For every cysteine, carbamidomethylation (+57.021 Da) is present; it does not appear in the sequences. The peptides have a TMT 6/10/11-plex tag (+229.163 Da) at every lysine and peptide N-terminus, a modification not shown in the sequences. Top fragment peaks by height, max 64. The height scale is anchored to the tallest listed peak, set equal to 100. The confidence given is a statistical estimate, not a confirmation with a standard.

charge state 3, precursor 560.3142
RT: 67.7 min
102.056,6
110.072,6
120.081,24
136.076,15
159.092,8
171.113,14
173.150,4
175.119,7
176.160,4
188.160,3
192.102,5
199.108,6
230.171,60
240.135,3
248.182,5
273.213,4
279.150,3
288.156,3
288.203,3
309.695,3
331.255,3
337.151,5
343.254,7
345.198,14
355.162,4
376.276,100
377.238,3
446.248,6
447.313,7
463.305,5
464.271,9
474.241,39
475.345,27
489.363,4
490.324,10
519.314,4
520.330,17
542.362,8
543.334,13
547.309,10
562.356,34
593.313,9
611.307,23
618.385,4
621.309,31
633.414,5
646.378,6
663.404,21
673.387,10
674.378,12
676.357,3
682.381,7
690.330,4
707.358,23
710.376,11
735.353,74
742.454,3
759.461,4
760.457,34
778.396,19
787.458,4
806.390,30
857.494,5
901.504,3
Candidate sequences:
1. DEFNALPTWK [confident]
Mods: only the fixed ones
Error: +4.5 ppm
Share of listed intensity explained: 65%
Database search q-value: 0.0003
From protein: Supervillin (Svil, Q8K4L3)
Position in protein: 2150-2159
Order taken from the database: none
Peak labels: 376.276 y(1); 562.356 y(2); 663.404 y(3); 760.457 y(4); 345.198 b(1); 474.241 b(2); 621.309 b(3); 735.353 b(4); 806.390 b(5); 646.378 y(3)-NH3; 446.248 a(2); 593.313 a(3); 707.358 a(4); 778.396 a(5); 171.113 PT-CO internal; 199.108 PT internal; 102.056 imm E; 120.081 imm F; 159.092 imm W; 230.171 whole tag

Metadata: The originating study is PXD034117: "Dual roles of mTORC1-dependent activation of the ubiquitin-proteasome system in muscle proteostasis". The material is from Mus musculus. Sample details: material: skeletal muscle. Protease for the digest: trypsin. Source instrument: Q Exactive HF.